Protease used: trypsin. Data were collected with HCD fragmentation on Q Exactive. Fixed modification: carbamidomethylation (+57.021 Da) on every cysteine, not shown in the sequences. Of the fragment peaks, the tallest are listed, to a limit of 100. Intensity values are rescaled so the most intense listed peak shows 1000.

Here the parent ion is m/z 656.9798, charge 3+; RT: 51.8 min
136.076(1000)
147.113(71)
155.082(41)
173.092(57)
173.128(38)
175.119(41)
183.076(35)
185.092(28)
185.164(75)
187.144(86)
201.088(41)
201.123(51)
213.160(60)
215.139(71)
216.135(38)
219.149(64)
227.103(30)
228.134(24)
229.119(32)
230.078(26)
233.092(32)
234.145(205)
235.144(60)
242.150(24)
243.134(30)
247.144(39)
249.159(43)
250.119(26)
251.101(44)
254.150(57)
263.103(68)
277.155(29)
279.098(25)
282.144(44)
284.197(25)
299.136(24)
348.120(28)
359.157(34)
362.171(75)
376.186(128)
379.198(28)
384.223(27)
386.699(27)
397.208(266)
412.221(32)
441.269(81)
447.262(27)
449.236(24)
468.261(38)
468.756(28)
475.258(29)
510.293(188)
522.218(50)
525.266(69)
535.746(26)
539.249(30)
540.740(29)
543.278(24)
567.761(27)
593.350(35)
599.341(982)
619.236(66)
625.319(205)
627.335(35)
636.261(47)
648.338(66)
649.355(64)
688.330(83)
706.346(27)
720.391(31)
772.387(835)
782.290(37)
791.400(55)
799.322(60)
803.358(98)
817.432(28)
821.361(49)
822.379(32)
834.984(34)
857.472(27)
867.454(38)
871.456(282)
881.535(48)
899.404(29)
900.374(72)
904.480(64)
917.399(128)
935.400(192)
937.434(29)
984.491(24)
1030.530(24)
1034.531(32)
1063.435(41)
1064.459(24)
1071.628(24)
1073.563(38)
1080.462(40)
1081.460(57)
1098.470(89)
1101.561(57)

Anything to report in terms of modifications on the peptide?
No, none to report.

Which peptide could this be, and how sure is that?
1. EAVKDYDNYVFDIYSK (confidence 99%)

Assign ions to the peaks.
immonium Y (136.076); y_1 (147.113); a_2 (173.092); b_2-H2O (183.076); b_2 (201.088); internal DI-CO (201.123); y_2-H2O (216.135); internal VF-CO (219.149); internal DI (229.119); internal DN (230.078); internal YS-H2O (233.092); y_2 (234.145); internal VF (247.144); internal IY-CO (249.159); internal YS (251.101); internal FD (263.103); internal IY (277.155); internal DY (279.098); b_3-H2O (282.144); internal VFD (362.171); internal FDI (376.186); y_3-H2O (379.198); y_6++ (386.699); y_3 (397.208); internal VFDI (475.258); y_4 (510.293); internal KDYD (522.218); b_5-H2O (525.266); internal FDIY (539.249); b_9-H2O++ (540.740); b_5 (543.278); y_5 (625.319); b_6-H2O (688.330); b_6 (706.346); y_6 (772.387); b_7-H2O (803.358); b_7 (821.361); y_7 (871.456); b_8-H2O (917.399); b_9-H2O (1080.462); b_9 (1098.470)

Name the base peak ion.
The peak at m/z 136.076 is immonium Y: the immonium ion of tyrosine.

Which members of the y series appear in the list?
y1, y2, y3, y4, y5, y6 and y7.